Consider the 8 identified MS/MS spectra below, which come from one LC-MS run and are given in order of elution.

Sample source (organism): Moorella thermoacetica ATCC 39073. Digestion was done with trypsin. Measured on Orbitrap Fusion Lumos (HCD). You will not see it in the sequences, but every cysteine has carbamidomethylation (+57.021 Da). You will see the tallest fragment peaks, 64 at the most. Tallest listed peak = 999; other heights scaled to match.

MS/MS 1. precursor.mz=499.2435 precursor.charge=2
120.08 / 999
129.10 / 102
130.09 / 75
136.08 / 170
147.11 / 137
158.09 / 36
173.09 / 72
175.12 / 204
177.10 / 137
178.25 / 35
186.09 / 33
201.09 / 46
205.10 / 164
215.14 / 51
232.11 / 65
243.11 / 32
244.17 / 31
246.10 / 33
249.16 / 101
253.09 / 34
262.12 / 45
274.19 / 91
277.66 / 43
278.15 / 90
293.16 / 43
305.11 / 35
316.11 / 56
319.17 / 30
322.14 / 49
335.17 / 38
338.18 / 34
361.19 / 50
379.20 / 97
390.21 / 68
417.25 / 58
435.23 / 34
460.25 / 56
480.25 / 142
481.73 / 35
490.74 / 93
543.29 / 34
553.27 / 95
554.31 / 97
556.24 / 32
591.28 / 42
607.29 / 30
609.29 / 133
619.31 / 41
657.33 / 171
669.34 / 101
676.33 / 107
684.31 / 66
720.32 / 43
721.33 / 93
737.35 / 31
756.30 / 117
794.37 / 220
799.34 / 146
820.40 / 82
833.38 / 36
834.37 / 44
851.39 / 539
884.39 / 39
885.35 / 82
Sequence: IYNM[+15.9949]VADR [0.90]
Backbone bonds with an ion: 6 of 7
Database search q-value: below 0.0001
Ion assignments: 175.12: y1 +R; 361.19: y3 +AD; 460.25: y4 +V; 607.29: y5 +M[+15.9949]; 721.33: y6 +N; 884.39: y7 +Y; 158.09: y1-NH3; 543.29: y5-CH4SO; 657.33: y6-CH4SO; 820.40: y7-CH4SO; 249.16: a2; 136.08: imm(Y)
Probable co-eluting peptide: FGGQETTMK [z=2] - 147.11: y1; 205.10: b2; 262.12: b3; 278.15: y2; 379.20: y3; 480.25: y4; 609.29: y5; 737.35: y6; 794.37: y7; 851.39: y8

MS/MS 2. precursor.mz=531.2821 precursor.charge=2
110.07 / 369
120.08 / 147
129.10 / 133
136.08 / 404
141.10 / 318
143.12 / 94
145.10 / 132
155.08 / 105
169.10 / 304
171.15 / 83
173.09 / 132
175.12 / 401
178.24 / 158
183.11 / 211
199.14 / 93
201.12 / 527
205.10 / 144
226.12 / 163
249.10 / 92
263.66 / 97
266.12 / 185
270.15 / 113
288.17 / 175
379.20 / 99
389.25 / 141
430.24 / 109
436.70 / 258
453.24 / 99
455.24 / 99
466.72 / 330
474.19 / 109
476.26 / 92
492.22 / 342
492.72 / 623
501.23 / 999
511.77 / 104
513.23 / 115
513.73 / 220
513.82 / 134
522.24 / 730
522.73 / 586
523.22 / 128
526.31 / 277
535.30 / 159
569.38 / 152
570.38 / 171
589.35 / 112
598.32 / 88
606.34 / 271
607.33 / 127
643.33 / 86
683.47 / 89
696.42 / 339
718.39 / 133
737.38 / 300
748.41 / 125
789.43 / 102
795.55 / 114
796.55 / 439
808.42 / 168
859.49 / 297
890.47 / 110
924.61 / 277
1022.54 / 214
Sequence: VGPAMAAAFAR [0.90]
Backbone bonds with an ion: 6 of 10
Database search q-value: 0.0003
Ion assignments: 175.12: y1 +R; 535.30: y5; 606.34: y6 +A; 737.38: y7 +M; 808.42: y8 +A; 453.24: y9++ +P; 129.10: a2; 120.08: imm(F)
Probable co-eluting peptide: EVPATAYYGIHTLR [z=3] - 389.25: y3; 526.31: y4; 696.42: y6; 1022.54: y8

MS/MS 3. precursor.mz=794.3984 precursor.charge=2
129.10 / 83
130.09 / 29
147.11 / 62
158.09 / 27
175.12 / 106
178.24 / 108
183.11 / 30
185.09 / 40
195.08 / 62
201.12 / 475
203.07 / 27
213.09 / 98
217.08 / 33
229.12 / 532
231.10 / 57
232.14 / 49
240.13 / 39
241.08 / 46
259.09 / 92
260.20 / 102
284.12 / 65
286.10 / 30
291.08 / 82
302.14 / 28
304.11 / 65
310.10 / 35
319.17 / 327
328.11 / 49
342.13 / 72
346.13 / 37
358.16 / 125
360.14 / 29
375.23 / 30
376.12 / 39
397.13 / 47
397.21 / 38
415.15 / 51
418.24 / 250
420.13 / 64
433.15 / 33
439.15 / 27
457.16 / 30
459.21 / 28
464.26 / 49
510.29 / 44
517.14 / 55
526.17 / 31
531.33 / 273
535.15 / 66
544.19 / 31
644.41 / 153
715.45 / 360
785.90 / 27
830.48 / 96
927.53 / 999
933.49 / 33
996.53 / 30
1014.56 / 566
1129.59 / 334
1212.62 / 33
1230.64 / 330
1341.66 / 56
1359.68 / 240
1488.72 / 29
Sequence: VEETDSPDALLVSGR [0.99]
Backbone bonds with an ion: 14 of 14
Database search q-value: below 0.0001
Ion assignments: 175.12: y1 +R; 232.14: y2 +G; 319.17: y3 +S; 418.24: y4 +V; 531.33: y5 +L; 644.41: y6 +L; 715.45: y7 +A; 830.48: y8 +D; 927.53: y9 +P; 464.26: y9++; 1014.56: y10 +S; 1129.59: y11 +D; 1230.64: y12 +T; 1359.68: y13 +E; 1488.72: y14 +E; 229.12: b2 +VE; 358.16: b3 +E; 459.21: b4 +T; 158.09: y1-NH3; 302.14: y3-NH3; 1212.62: y12-H2O; 1341.66: y13-H2O; 201.12: a2; 185.09: internal SP; 203.07: internal DS; 213.09: internal PD; 217.08: internal TD; 231.10: internal ET; 241.08: internal EE-H2O; 259.09: internal EE; 284.12: internal PDA; 286.10: internal TDS-H2O; 304.11: internal TDS; 328.11: internal ETD-H2O; 342.13: internal EET-H2O; 346.13: internal ETD; 360.14: internal EET; 397.21: internal PDAL; 415.15: internal DSPD; 433.15: internal ETDS; 510.29: internal PDALL

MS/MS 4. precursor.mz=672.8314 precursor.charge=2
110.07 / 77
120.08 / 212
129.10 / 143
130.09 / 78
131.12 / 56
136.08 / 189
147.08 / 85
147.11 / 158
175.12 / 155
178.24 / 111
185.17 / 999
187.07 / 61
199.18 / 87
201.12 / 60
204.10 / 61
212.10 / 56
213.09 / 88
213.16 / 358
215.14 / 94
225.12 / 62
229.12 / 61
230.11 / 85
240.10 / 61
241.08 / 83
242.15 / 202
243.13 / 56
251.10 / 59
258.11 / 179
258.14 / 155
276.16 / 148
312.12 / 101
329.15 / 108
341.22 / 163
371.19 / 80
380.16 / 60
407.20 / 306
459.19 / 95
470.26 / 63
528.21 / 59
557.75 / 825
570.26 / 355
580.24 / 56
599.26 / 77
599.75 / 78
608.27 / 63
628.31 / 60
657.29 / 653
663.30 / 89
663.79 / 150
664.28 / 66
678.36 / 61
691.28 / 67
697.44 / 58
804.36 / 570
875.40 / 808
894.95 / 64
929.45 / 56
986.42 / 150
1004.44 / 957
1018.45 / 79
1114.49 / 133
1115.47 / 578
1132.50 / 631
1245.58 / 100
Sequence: VLQEAFSYMEK [0.99]
Backbone bonds with an ion: 10 of 10
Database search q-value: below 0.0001
Ion assignments: 147.11: y1 +K; 276.16: y2 +E; 407.20: y3 +M; 570.26: y4 +Y; 657.29: y5 +S; 329.15: y5++; 804.36: y6 +F; 875.40: y7 +A; 1004.44: y8 +E; 1132.50: y9 +Q; 1245.58: y10 +L; 213.16: b2 +VL; 341.22: b3 +Q; 470.26: b4 +E; 129.10: y1-H2O; 130.09: y1-NH3; 258.14: y2-H2O; 986.42: y8-H2O; 1114.49: y9-H2O; 1115.47: y9-NH3; 557.75: y9-H2O++; 185.17: a2; 230.11: internal QE-CO; 240.10: internal QE-H2O; 242.15: internal LQ; 251.10: internal SY; 258.11: internal QE; 371.19: internal LQE; 120.08: imm(F); 136.08: imm(Y)

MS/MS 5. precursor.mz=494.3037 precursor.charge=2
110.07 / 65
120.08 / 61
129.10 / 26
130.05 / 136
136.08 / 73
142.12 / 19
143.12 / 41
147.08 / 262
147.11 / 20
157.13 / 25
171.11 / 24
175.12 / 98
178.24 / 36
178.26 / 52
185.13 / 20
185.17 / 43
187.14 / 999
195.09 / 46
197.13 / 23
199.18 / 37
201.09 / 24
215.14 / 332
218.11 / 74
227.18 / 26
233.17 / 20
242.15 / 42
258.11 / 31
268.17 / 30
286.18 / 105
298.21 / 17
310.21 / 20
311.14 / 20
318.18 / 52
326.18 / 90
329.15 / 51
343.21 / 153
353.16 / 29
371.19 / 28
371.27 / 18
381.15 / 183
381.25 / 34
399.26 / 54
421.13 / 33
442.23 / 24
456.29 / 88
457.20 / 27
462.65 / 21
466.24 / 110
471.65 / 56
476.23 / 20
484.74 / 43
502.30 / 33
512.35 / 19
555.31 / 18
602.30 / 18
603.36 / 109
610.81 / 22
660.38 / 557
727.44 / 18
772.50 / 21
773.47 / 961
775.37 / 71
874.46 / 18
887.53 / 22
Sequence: TILGFIPAR [0.99]
Backbone bonds with an ion: 6 of 8
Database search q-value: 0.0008
Ion assignments: 175.12: y1 +R; 343.21: y3 +PA; 456.29: y4 +I; 603.36: y5 +F; 660.38: y6 +G; 773.47: y7 +L; 215.14: b2 +TI; 326.18: y3-NH3; 197.13: b2-H2O; 310.21: b3-H2O; 187.14: a2; 143.12: internal LG-CO; 171.11: internal LG; 199.18: internal IL-CO; 227.18: internal IL; 318.18: internal LGF; 120.08: imm(F)

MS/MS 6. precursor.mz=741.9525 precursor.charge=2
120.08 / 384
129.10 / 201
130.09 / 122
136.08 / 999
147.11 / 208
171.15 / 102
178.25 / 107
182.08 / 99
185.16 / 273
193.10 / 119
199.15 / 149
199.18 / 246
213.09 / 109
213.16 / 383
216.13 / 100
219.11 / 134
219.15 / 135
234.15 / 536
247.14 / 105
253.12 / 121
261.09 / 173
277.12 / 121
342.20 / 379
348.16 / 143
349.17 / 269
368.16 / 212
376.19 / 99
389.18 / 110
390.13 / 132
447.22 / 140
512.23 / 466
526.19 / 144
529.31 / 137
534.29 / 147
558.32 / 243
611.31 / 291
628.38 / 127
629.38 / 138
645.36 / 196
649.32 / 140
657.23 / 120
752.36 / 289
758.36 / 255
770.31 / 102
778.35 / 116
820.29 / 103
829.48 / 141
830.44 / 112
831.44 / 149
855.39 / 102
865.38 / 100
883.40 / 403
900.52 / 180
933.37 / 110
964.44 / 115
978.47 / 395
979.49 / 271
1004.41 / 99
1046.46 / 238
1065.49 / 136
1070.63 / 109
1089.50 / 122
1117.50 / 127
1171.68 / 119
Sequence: VVITGLAAISPVGTGK [0.90]
Backbone bonds with an ion: 8 of 15
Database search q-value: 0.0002
Ion assignments: 147.11: y1 +K; 558.32: y6; 645.36: y7 +S; 829.48: y9 +AI; 900.52: y10 +A; 1070.63: y12 +GL; 1171.68: y13 +T; 199.15: b2 +VV; 129.10: y1-H2O; 130.09: y1-NH3; 171.15: a2
Probable co-eluting peptide: IIGDHTDMYAQGYFVYDSK [z=3] - 234.15: y2; 349.17: y3; 512.23: y4; 611.31: y5; 752.36: b7; 883.40: b8; 1046.46: b9; 1117.50: b10

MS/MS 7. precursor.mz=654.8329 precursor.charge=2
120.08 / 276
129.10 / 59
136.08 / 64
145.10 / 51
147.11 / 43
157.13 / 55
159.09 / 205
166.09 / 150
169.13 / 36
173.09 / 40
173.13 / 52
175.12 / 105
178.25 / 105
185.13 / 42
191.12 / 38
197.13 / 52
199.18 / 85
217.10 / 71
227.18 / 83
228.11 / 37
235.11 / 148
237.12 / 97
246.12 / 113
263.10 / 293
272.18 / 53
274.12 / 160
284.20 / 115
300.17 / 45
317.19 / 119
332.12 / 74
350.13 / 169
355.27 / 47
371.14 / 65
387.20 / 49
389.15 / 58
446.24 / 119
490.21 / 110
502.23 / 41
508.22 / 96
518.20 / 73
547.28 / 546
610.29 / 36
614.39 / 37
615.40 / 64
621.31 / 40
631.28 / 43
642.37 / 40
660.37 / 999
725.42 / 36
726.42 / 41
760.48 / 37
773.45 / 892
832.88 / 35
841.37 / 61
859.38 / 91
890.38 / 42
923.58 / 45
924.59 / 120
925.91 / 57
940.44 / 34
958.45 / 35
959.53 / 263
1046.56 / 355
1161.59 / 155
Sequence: FDSWLLTEAAR [0.99]
Backbone bonds with an ion: 9 of 10
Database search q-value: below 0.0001
Ion assignments: 175.12: y1 +R; 317.19: y3 +AA; 446.24: y4 +E; 547.28: y5 +T; 660.37: y6 +L; 773.45: y7 +L; 959.53: y8 +W; 1046.56: y9 +S; 1161.59: y10 +D; 263.10: b2 +FD; 350.13: b3 +S; 300.17: y3-NH3; 332.12: b3-H2O; 518.20: b4-H2O; 631.28: b5-H2O; 235.11: a2; 199.18: internal LL-CO; 227.18: internal LL; 246.12: internal SW-CO; 274.12: internal SW; 371.14: internal DSW-H2O; 387.20: internal SWL; 389.15: internal DSW; 502.23: internal DSWL; 120.08: imm(F); 159.09: imm(W)

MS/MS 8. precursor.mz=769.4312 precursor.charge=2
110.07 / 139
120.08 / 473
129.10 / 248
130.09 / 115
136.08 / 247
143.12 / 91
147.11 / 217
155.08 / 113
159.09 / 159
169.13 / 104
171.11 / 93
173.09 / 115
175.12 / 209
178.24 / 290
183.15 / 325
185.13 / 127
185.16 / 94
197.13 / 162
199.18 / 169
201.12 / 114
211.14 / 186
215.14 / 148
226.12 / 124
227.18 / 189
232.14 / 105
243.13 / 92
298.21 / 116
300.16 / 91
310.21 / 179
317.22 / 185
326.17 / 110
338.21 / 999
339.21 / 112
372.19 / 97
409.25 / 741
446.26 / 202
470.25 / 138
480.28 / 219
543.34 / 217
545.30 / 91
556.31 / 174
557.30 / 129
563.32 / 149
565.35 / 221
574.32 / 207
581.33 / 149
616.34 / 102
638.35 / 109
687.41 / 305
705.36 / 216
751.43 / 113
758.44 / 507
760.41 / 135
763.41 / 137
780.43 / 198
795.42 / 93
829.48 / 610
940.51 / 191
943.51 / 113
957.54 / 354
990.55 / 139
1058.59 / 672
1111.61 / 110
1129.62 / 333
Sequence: [-17.0265]-QLLAATQAALQEGIK [0.99]
Backbone bonds with an ion: 11 of 14
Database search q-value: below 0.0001
Ion assignments: 147.11: y1 +K; 317.22: y3 +GI; 446.26: y4 +E; 574.32: y5 +Q; 687.41: y6 +L; 758.44: y7 +A; 829.48: y8 +A; 957.54: y9 +Q; 1058.59: y10 +T; 1129.62: y11 +A; 338.21: b3 +[-17.0265]-QLL; 409.25: b4 +A; 480.28: b5 +A; 581.33: b6 +T; 129.10: y1-H2O; 130.09: y1-NH3; 556.31: y5-H2O; 557.30: y5-NH3; 940.51: y9-NH3; 1111.61: y11-H2O; 563.32: b6-H2O; 197.13: a2; 310.21: a3; 143.12: internal GI-CO; 155.08: internal AT-H2O; 171.11: internal GI; 173.09: internal AT; 185.13: internal LA; 199.18: internal LL-CO; 227.18: internal LL; 298.21: internal LLA; 300.16: internal EGI; 372.19: internal AATQ